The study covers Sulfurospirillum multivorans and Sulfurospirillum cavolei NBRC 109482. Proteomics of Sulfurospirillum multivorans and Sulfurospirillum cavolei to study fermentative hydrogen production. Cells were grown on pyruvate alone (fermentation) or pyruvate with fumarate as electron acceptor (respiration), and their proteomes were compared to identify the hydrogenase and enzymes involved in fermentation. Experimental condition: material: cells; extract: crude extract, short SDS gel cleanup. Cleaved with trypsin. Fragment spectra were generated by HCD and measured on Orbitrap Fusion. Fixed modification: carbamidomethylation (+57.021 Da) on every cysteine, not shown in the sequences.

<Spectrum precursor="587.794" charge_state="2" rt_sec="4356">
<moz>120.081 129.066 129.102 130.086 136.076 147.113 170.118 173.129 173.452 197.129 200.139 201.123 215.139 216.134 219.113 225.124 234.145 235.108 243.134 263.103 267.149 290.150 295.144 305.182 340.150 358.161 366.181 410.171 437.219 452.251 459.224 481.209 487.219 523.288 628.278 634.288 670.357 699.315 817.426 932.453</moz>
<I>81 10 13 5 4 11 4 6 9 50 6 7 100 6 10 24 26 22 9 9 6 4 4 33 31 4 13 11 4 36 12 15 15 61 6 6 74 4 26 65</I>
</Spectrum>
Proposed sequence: EIDFFAFASK [very strong]
PTMs: none
Chemical formula: C57H79N11O16
Cleavages seen: 8 of 9
Source protein: Phenylalanine--tRNA ligase beta subunit (pheT, A0AA86DXI8)
Location: 603-612
Ions assigned: a2 = 215.139, immonium F = 120.081, y6 = 670.357, y8 = 932.453, y5 = 523.288, y4 = 452.251, y3 = 305.182, b3-H2O = 340.150, y2 = 234.145, y7 = 817.426, b2-H2O = 225.124, internal-DF-CO = 235.108, b4-H2O = 487.219, internal-DFFA = 481.209, y1-H2O = 129.102, internal-FFA = 366.181, y1 = 147.113, internal-DFF = 410.171, internal-FA = 219.113, b2 = 243.134, internal-DF = 263.103, internal-FF-CO = 267.149, b5-H2O = 634.288, y2-H2O = 216.134, y1-NH3 = 130.086, internal-AFA = 290.150, internal-FF = 295.144, b3 = 358.161, internal-FAFA = 437.219